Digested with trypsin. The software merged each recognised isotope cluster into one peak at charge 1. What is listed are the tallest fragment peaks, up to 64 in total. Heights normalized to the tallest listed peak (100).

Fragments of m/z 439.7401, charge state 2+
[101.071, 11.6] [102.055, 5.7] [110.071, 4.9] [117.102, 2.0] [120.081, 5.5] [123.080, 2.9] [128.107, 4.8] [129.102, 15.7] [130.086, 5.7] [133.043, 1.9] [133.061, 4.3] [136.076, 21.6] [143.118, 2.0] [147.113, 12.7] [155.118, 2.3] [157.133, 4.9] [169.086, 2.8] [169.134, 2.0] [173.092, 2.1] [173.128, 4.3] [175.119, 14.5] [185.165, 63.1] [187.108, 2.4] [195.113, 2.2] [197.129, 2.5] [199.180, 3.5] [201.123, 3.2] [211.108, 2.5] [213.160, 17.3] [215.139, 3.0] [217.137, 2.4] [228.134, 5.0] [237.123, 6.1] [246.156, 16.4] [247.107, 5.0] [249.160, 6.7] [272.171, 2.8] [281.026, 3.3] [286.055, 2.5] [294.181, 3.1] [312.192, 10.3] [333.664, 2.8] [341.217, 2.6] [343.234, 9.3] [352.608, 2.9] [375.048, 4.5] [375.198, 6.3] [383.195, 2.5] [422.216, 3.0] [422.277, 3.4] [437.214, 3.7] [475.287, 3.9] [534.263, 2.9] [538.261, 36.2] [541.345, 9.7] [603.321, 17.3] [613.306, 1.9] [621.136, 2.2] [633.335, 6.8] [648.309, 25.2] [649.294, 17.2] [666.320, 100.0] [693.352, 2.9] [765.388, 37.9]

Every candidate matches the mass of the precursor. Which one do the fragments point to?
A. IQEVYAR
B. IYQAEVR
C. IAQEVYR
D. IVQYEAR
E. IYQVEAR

Answer: D
b and y ions matched in the spectrum: 5 for A, 3 for B, 3 for C, 10 for D and 6 for E.

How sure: secure
Ions assigned:
175.119,y1
246.156,y2
375.198,y3
538.261,y4
666.320,y5
333.664,y5++
765.388,y6
383.195,y6++
213.160,b2
341.217,b3
648.309,y5-H2O
649.294,y5-NH3
185.165,a2
228.134,internal VQ
101.071,immonium Q
102.055,immonium E
136.076,immonium Y